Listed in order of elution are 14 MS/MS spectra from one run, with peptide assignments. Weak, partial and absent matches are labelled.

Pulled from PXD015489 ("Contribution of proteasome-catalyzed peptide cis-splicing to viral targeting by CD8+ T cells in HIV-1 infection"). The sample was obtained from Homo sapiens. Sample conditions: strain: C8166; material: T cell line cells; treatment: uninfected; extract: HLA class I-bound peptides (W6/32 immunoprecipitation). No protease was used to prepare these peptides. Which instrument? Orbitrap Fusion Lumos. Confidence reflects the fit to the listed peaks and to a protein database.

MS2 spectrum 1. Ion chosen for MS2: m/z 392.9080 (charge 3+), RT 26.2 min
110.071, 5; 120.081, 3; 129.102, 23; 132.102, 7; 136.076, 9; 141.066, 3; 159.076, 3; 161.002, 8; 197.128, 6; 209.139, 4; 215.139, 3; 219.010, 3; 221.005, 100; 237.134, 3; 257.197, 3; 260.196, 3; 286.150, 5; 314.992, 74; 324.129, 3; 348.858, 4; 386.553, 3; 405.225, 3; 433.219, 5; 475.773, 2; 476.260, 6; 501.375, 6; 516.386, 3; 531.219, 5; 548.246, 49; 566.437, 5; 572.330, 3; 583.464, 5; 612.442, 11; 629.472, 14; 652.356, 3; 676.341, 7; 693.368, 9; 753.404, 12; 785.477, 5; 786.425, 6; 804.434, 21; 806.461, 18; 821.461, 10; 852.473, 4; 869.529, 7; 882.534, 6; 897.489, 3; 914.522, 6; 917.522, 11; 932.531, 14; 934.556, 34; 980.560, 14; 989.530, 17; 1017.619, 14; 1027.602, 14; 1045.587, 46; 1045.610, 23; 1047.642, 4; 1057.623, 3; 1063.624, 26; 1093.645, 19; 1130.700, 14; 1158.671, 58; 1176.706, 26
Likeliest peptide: REFDKKKLI (99%)
Matched intensity: 28%; From protein: Heat shock protein 75 kDa, mitochondrial (TRAP1, Q12931); Position in protein: 540-548; Neutral mass: 1175.702 Da
Fragment assignments:
b4 548.246
p 1176.706
b8 1045.610
b6 804.434
y5 629.472
b8-18 1027.602
a8 1017.619
b7 932.531
y5-17 612.442
y1 132.102
b5 676.341
b6-18 786.425
y4 501.375
b7-18 914.522
b2 286.150
b4-17 531.219
b3 433.219
a3 405.225
imm F 120.081
Likely co-fragmented peptide: ELKQRARYL (3+), giving y6 806.461, y7 934.556, b8 1045.587, y8 1047.642

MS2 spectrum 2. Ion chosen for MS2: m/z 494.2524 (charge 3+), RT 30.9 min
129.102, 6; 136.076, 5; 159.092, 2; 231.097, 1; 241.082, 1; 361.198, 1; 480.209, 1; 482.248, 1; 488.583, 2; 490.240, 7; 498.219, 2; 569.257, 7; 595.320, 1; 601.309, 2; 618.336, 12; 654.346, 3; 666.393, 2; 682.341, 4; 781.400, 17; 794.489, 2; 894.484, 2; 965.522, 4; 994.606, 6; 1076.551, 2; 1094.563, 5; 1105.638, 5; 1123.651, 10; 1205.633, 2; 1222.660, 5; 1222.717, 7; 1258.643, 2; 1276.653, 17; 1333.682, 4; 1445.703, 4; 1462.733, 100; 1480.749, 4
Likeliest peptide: EEKEAIYKERW (99%)
Matched intensity: 42%; From protein: ATP-dependent DNA/RNA helicase DHX36 (DHX36, Q9H2U1); Position in protein: 433-443; Neutral mass: 1479.735 Da
Fragment assignments:
b10 1276.653
y5 781.400
y4 618.336
y3 490.240
b5-18 569.257
y9 1222.660
imm Y 136.076
y8 1094.563
b6-18 682.341
y10-18 1333.682
y7 965.522
p 1480.749
b10-18 1258.643
b4-18 498.219
y9-17 1205.633
y6 894.484
y8-18 1076.551
y4-17 601.309
imm W 159.092
b2-18 241.082
a2 231.097
y2 361.198
Likely co-fragmented peptide: EEVESLKSIRKY (3+), giving y5 666.393, y6 794.489, y8 994.606, y9 1123.651, y10 1222.717

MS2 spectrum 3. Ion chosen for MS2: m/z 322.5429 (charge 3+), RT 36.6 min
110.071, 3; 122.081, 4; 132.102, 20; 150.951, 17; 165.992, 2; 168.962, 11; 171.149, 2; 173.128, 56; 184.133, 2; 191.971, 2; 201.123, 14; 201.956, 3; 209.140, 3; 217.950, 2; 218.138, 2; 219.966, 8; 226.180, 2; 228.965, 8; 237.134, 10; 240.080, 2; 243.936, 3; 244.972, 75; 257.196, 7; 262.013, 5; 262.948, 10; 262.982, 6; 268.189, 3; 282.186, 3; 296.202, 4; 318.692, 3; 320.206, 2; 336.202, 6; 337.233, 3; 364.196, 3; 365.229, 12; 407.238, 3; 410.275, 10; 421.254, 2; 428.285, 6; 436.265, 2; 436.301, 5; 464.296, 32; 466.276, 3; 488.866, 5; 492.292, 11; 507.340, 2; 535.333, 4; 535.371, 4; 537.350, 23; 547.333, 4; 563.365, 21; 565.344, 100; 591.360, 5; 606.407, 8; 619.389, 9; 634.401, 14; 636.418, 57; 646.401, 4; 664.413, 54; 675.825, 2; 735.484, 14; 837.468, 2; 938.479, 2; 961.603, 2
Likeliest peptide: TVKVHVVAL (98%)
Matched intensity: 56%; From protein: Autophagy-related protein 101 (ATG101, Q9BSB4); Position in protein: 123-131; Neutral mass: 964.607 Da
Fragment assignments:
b5 565.344
a6 636.418
a2 173.128
b6 664.413
int(VKVH) 464.296
a5 537.350
y1 132.102
b2 201.123
int(KVH) 365.229
b4-18 410.275
b4 428.285
int(VHV) 336.202
b6-18 646.401
b5-18 547.333
imm H 110.071
int(HVVA) 407.238

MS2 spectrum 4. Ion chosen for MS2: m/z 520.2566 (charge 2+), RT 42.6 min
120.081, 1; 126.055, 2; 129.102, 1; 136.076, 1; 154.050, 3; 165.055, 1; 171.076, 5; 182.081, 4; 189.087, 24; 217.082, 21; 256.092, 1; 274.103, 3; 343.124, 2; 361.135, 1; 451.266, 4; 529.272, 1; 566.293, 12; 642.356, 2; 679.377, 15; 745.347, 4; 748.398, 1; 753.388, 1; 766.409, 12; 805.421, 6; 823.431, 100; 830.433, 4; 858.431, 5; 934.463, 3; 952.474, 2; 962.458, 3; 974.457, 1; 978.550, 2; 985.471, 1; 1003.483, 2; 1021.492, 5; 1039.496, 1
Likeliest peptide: SEGSLDRLY (99%)
Matched intensity: 87%; From protein: Ubiquitin carboxyl-terminal hydrolase 11 (USP11, P51784); Position in protein: 247-255; Neutral mass: 1038.499 Da
Fragment assignments:
y7 823.431
a2 189.087
b2 217.082
y5 679.377
y4 566.293
y6 766.409
y7-18 805.421
b8 858.431
y3 451.266
y1 182.081
b7 745.347
a8 830.433
b3 274.103
y8-18 934.463
y8 952.474
b4-18 343.124
b4 361.135
imm Y 136.076
y6-18 748.398
b3-18 256.092

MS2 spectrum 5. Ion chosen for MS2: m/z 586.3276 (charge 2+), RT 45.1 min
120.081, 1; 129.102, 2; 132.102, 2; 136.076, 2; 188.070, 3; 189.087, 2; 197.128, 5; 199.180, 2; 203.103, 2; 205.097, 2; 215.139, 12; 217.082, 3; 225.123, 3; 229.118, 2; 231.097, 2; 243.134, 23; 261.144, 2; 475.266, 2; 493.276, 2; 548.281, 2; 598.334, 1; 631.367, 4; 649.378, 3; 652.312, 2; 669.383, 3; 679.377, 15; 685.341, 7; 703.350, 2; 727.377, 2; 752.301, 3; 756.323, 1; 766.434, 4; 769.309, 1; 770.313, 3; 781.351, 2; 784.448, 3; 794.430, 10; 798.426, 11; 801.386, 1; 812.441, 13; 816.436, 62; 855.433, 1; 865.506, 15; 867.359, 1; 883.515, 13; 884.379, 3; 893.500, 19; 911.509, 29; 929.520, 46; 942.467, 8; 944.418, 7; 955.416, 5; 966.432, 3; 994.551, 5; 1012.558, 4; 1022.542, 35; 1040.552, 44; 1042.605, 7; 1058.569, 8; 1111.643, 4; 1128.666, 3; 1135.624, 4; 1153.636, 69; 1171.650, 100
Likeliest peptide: ELIHRYVEL (50%) / EIIHRYVEL (50%)
I/L variants: identical fragment masses.
Neutral mass: 1170.641 Da
Fragment assignments (first sequence):
p 1171.650
y6 816.436
y7 929.520
b8 1040.552
b8-18 1022.542
b7 911.509
b2 243.134
b7-18 893.500
y5 679.377
a7 883.515
b6 812.441
a2 215.139
y6-18 798.426
b6-18 794.430
y8 1042.605
a8 1012.558
b5-18 631.367
b5 649.378
a6 784.448
b2-18 225.123
y2 261.144
y1 132.102
imm Y 136.076
b4-18 475.266
b4 493.276
int(RYVE) 548.281
int(VE) 229.118

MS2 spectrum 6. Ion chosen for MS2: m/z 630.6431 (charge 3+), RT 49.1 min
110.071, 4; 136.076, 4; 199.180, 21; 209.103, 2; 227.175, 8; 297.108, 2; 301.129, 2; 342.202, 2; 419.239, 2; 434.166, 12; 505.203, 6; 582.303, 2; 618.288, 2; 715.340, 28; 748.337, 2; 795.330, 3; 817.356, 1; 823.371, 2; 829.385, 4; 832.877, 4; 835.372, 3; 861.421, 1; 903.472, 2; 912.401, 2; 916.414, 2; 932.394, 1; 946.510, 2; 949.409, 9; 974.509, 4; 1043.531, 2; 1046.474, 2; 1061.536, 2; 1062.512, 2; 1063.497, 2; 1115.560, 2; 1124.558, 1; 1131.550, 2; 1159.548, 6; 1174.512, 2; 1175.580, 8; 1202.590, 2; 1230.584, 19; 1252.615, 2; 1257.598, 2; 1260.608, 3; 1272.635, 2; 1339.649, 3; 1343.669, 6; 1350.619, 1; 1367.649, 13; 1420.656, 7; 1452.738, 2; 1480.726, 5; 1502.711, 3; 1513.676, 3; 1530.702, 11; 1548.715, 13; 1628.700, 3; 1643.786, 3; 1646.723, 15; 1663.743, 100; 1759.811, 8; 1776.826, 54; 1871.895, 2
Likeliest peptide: ILDQYRNASNPLAHYD (99%)
Matched intensity: 75%; From protein: Cystathionine beta-synthase (CBS, P35520); Position in protein: 219-234; Neutral mass: 1888.907 Da
Fragment assignments:
y14 1663.743
y15 1776.826
y6 715.340
a2 199.180
y14-17 1646.723
y13 1548.715
y3 434.166
y13-18 1530.702
b10 1175.580
b2 227.175
y15-17 1759.811
y12 1420.656
y4 505.203
imm H 110.071
y7 829.385
b8 974.509
imm Y 136.076
y5 618.288
int(PLAH) 419.239
y8 916.414
a8 946.510
b9 1061.536
y11 1257.598
b11 1272.635
b9-18 1043.531
int(HY) 301.129
b7 903.472
y14-18(2+) 823.371
y2 297.108
int(PLAHY) 582.303
b3 342.202
int(AH) 209.103

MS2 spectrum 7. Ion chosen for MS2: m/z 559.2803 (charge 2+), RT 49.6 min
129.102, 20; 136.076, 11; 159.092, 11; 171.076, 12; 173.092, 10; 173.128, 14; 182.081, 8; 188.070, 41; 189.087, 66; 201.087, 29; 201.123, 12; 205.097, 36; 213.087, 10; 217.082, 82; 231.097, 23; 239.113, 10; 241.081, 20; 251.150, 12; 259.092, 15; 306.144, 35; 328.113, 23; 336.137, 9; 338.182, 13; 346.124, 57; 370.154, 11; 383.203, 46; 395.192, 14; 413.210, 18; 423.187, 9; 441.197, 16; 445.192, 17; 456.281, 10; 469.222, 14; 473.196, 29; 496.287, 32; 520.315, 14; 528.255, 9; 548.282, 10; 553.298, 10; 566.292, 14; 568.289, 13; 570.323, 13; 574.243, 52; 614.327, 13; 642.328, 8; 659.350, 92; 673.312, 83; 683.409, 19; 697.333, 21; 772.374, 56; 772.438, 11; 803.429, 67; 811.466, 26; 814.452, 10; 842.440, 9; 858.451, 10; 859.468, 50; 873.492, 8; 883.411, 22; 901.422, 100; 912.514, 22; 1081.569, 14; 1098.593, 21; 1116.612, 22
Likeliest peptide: EESLYIHNI (85%) / EESIYIHNI (15%)
I/L variants: identical fragment masses.
Matched intensity: 26%; Neutral mass: 1116.546 Da
Fragment assignments (first sequence):
y5 659.350
b3 346.124
y7 859.468
y3 383.203
y4 496.287
a2 231.097
b3-18 328.113
b2-18 241.081
b4-18 441.197
b2 259.092
y6 772.438
imm Y 136.076
y7-17 842.440
int(YIHN) 528.255
y5-17 642.328

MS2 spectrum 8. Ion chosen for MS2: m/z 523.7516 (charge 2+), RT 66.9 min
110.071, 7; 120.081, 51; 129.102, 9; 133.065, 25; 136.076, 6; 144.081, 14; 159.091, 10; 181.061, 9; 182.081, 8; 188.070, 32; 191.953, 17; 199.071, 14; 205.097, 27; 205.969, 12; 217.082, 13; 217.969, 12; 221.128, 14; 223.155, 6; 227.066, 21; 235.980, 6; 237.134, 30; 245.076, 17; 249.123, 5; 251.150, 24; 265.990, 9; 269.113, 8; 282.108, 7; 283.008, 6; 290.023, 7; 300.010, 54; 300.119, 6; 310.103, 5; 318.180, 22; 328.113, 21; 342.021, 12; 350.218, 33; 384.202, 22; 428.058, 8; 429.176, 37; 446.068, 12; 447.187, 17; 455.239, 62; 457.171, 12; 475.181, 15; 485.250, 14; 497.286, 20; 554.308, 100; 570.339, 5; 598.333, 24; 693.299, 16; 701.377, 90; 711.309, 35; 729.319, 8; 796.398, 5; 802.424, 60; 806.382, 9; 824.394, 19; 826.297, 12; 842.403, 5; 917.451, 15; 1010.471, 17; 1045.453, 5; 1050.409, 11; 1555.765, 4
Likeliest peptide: EDTFVHIW (99%)
Matched intensity: 62%; From protein: WD repeat-containing protein 54 (WDR54, Q9H977); Position in protein: 272-279; Neutral mass: 1045.489 Da
Fragment assignments:
y4 554.308
y5 701.377
y3 455.239
y6 802.424
imm F 120.081
b6-18 711.309
int(VHI) 350.218
int(VH) 237.134
y1 205.097
int(HI) 251.150
y2 318.180
int(FVH) 384.202
b2-18 227.066
b3-18 328.113
int(FVHI) 497.286
b7-18 824.394
b2 245.076
y7 917.451
b4-18 475.181
int(TFVH) 485.250
int(TF-28) 221.128
a2 217.082
imm W 159.091
b6 729.319
imm H 110.071
int(HI-28) 223.155
int(TF) 249.123
b7 842.403

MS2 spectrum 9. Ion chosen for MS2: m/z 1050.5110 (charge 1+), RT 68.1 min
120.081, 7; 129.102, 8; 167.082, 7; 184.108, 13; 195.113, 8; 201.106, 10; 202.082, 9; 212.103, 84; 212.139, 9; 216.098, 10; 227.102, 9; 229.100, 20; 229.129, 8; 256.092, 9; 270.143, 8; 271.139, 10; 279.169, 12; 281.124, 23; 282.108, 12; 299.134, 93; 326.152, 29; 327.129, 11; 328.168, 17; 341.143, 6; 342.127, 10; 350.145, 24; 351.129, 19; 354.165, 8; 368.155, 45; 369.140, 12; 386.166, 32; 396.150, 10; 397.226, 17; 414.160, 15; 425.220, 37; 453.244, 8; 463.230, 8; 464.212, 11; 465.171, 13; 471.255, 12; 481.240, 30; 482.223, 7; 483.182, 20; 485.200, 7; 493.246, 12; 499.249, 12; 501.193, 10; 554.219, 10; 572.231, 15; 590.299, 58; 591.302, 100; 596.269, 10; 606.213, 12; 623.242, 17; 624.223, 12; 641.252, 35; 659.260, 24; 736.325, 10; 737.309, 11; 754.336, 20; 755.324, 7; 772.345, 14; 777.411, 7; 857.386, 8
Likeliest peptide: ASDPNSSIFL (90%)
Matched intensity: 14%; From protein: Tryptophan--tRNA ligase, cytoplasmic (WARS1, P23381); Position in protein: 352-361; Neutral mass: 1049.504 Da
Fragment assignments:
b7-18 641.252
b7 659.260
b8-18 754.336
b6 572.231
b8 772.345
y2 279.169
b6-18 554.219
imm F 120.081
b8-17 755.324
y7 777.411
b5 485.200

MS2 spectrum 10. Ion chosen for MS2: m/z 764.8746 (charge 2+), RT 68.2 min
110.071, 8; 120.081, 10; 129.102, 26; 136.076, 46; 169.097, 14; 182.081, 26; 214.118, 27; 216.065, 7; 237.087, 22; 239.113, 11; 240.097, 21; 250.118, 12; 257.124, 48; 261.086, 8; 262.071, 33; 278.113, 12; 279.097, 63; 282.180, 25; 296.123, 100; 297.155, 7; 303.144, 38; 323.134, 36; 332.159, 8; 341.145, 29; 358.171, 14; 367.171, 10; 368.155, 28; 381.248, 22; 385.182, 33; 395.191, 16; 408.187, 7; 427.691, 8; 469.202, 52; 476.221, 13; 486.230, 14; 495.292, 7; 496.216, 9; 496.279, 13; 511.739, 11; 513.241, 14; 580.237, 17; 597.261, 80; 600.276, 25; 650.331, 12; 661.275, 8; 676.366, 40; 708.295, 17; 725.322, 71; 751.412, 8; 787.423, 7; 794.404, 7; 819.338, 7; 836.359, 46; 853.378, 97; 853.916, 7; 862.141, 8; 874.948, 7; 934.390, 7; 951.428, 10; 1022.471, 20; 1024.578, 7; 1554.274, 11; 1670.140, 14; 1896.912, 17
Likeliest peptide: [Gln->pyro-Glu]-QTQQQQQPALVNY (99%)
Matched intensity: 67%; From protein: SWI/SNF-related matrix-associated actin-dependent regulator of chromatin subfamily A member 2 (SMARCA2, P51531); Position in protein: 247-259; Neutral mass: 1527.735 Da
Fragment assignments:
y2 296.123
b7 853.378
b5 597.261
b6 725.322
y2-17 279.097
b4 469.202
int(QQ) 257.124
b7-17 836.359
imm Y 136.076
y6 676.366
b3-18 323.134
int(QQQ) 385.182
b3 341.145
int(VN) 214.118
y1 182.081
int(PAL) 282.180
int(PALV) 381.248
b6-17 708.295
b5-17 580.237
y3 395.191
int(TQQ) 358.171
int(PA) 169.097
int(QQQQ) 513.241
int(TQQQ) 486.230
y2-18 278.113
int(PALVN) 495.292
int(QPA) 297.155

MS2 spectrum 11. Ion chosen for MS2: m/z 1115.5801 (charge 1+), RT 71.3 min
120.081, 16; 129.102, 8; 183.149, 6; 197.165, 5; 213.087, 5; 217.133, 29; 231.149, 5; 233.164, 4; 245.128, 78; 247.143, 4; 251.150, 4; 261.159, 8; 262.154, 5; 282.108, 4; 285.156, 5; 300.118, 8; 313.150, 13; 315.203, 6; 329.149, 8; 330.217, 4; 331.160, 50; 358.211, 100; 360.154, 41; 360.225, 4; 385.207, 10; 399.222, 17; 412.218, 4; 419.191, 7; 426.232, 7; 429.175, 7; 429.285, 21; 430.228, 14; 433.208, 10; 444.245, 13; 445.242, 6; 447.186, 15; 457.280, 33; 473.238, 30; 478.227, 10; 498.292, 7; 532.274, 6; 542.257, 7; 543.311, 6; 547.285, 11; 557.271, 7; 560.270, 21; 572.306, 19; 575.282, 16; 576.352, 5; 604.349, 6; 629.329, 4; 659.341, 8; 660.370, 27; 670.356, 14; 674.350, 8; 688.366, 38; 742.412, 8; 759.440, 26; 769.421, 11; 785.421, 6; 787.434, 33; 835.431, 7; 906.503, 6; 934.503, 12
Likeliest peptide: KSDPFLVFY (70%) / KSDFPLVFY (30%)
The order of two neighbouring residues is in doubt.
Neutral mass: 1114.573 Da
Fragment assignments (first sequence):
int(PFL) 358.211
b3 331.160
int(DPF) 360.154
b6 688.366
int(PFLV) 457.280
b7 787.434
int(DPFL) 473.238
a6 660.370
a7 759.440
imm F 120.081
b5 575.282
int(SDPF) 447.186
b6-18 670.356
b8 934.503
a5 547.285
b7-18 769.421
y2 329.149
int(SDP) 300.118
b5-18 557.271
y6 785.421
a8 906.503
int(PFLVF) 604.349
int(FLV) 360.225
int(SDP-18) 282.108

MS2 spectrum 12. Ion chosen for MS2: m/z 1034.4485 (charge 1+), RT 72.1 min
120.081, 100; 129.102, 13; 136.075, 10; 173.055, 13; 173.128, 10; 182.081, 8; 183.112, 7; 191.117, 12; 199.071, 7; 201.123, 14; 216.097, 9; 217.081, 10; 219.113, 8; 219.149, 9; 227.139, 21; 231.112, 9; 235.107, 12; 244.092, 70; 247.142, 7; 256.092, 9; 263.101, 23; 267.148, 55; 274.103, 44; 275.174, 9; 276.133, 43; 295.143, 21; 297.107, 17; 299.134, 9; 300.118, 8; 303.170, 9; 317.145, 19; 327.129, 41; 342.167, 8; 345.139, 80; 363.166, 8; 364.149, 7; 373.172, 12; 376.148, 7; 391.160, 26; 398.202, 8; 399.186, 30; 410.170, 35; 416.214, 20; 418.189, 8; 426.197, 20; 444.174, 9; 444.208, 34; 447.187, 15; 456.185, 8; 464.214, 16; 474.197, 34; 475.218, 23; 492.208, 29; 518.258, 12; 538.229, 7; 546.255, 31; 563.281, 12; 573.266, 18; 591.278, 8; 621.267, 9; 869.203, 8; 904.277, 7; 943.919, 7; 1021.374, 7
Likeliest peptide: VTDGAFFDY (99%)
Matched intensity: 49%; From protein: F-box only protein 4 (FBXO4, Q9UKT5); Position in protein: 131-139; Neutral mass: 1033.441 Da
Fragment assignments:
imm F 120.081
int(TDGA) 345.139
int(DGA) 244.092
int(TDG) 274.103
int(GAF) 276.133
int(FFD) 410.170
b5 444.208
int(DGAF) 391.160
a5 416.214
b5-18 426.197
b6-18 573.266
y2 297.107
b2 201.123
a6 563.281
b4 373.172
imm Y 136.075
a2 173.128
int(TDG-18) 256.092
y3 444.174
b6 591.278
y1 182.081

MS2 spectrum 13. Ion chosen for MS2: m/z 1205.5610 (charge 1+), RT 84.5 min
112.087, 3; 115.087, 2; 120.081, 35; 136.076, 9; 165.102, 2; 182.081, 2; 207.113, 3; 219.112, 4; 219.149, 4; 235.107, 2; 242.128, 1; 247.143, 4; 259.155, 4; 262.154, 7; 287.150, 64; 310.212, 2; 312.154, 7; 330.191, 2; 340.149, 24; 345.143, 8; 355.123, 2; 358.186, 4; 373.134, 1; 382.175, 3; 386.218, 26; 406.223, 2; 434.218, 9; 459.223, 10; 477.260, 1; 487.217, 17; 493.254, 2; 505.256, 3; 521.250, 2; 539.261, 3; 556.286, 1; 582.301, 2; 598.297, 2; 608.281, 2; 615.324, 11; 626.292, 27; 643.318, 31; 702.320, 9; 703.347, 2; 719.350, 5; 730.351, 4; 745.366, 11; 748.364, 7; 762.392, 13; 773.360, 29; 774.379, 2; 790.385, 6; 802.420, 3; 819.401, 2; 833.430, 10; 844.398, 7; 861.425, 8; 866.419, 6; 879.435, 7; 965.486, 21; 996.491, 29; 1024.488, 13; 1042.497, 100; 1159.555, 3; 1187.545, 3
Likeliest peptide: [Gln->pyro-Glu]-QEVFRFAYY (99%)
Matched intensity: 56%; From protein: Gamma-secretase subunit APH-1A (APH1A, Q96BI3); Position in protein: 83-91; Neutral mass: 1204.554 Da
Fragment assignments:
imm F 120.081
b5 643.318
b6-17 773.360
a8 996.491
b5-17 626.292
b3 340.149
y7 965.486
b4 487.217
b8 1024.488
a6 762.392
a5 615.324
a7 833.430
a4 459.223
y5-17 702.320
imm Y 136.076
y2 345.143
b7 861.425
a3 312.154
b7-17 844.398
y6 866.419
b6 790.385
y5 719.350
int(VF-28) 219.149
int(VF) 247.143
int(FA) 219.112
p-18 1187.545
imm R-17 112.087
int(FAY) 382.175
int(AY-28) 207.113
int(AY) 235.107
y1 182.081

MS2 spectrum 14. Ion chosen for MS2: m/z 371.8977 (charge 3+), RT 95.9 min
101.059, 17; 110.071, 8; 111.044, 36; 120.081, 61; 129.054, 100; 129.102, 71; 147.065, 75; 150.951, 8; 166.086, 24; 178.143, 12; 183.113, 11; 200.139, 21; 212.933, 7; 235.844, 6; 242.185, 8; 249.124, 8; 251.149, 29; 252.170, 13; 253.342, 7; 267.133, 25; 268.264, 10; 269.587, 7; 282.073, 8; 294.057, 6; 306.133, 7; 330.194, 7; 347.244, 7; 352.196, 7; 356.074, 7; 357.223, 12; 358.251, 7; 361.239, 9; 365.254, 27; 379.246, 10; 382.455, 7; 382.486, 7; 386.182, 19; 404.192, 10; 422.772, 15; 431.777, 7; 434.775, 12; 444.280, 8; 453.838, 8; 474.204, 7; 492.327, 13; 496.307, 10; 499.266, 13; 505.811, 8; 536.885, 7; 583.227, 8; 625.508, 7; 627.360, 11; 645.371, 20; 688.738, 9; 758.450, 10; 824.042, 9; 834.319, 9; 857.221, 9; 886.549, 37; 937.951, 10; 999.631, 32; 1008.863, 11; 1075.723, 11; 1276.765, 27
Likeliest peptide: NLKLKLHTF (99%)
Matched intensity: 33%; From protein: Histone-binding protein RBBP7 (RBBP7, Q16576); Position in protein: 304-312; Neutral mass: 1112.671 Da
Fragment assignments:
imm F 120.081
y7 886.549
y8 999.631
y2 267.133
y1 166.086
a2 200.139
y5 645.371
y3-18 386.182
int(LKLH) 492.327
y4-18 499.266
y7-18(2+) 434.775
y5-18 627.360
y6 758.450
int(KLH) 379.246
y3 404.192
imm H 110.071
y2-18 249.124
int(LHT) 352.196